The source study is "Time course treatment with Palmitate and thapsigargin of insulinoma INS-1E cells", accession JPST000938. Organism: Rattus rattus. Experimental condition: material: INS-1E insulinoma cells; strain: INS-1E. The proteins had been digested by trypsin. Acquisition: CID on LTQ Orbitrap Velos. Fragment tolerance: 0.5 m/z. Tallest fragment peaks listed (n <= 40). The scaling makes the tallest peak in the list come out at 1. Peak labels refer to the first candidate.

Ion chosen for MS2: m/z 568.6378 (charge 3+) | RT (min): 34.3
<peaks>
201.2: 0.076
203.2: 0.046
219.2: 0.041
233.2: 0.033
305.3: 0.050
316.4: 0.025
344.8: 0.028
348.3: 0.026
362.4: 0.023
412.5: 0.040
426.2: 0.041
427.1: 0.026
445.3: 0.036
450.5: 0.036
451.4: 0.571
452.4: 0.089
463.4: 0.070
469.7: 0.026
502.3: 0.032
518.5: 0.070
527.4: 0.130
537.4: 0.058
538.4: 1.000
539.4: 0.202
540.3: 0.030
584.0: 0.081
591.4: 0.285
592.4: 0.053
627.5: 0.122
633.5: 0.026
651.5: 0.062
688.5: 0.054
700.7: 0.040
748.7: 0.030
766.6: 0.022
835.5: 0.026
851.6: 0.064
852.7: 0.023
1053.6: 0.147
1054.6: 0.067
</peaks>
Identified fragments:
b5++: 344.8
b1+: 362.4
b6++: 426.2
y1+: 451.4
y1+ M+1: 452.4
b8-H2O++: 518.5
b8++: 527.4
y2+: 538.4
y2+ M+1: 539.4
b9++: 584.0
b4+: 591.4
b4+ M+1: 592.4
b10++: 627.5
y3-H2O+: 633.5
y3+: 651.5
b5+: 688.5
y4+: 766.6
y5-H2O+: 835.5
b6+: 851.6
b6+ M+1: 852.7
b8+: 1053.6
b8+ M+1: 1054.6
Peptide call: (+304.21)-GGGDPYSDLSK(+304.21)
Estimated confidence: confident, 99%
Modified residues: an iTRAQ 8-plex tag on the N-terminus and an iTRAQ 8-plex tag on K11
Calculated mass: 1702.8987 Da
Share of listed intensity explained: 82%
Bond coverage: 8 of 10
Protein match: Metal transporter (Cnnm3, D4ACK7)
Protein positions: 300-310
Precursor neutral mass: 1702.892 Da